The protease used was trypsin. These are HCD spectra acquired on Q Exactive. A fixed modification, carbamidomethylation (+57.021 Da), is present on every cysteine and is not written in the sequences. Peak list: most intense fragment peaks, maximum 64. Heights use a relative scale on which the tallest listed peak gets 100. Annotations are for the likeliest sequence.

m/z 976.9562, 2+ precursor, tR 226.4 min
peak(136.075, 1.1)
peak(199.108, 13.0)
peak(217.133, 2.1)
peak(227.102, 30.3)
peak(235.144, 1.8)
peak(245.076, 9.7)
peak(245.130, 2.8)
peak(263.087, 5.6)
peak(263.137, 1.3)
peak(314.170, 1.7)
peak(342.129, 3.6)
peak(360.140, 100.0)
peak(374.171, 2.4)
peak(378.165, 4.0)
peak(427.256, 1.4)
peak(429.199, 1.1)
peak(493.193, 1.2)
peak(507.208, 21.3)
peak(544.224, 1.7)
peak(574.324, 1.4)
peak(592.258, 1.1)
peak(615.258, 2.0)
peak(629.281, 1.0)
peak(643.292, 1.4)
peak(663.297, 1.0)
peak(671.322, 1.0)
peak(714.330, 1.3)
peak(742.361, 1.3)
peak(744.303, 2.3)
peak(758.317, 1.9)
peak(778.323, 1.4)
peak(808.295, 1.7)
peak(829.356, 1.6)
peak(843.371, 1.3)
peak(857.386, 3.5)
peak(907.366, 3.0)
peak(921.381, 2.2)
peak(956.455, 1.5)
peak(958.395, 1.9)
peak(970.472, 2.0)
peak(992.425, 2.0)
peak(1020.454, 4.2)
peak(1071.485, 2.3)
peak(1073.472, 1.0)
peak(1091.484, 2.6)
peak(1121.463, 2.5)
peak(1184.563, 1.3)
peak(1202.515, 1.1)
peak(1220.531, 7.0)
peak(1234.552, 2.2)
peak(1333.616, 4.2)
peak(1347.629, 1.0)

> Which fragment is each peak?
136.075 (immonium Y), 199.108 (internal PE-CO), 227.102 (internal PE), 235.144 (a2), 245.076 (y2-H2O), 245.130 (b2-H2O), 263.087 (y2), 263.137 (b2), 314.170 (internal ELA), 342.129 (y3-H2O), 360.140 (y3), 374.171 (internal FPE), 378.165 (b3), 427.256 (internal LAEL), 429.199 (internal ADEL), 493.193 (internal YDVD), 507.208 (y4), 592.258 (b5), 663.297 (b6), 778.323 (b7), 907.366 (b8), 1020.454 (b9), 1073.472 (b10-H2O), 1091.484 (b10), 1202.515 (b11-H2O), 1220.531 (b11), 1333.616 (b12)

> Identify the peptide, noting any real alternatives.
VYDVDADELAELLFPED
Match probability: 99%
Other candidates: none

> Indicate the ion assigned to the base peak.
m/z 360.140, ion y3, the last 3 residues (PED), charge 1+.

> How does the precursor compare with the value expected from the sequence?
Calculated m/z: 976.9542; error: +2.0 ppm.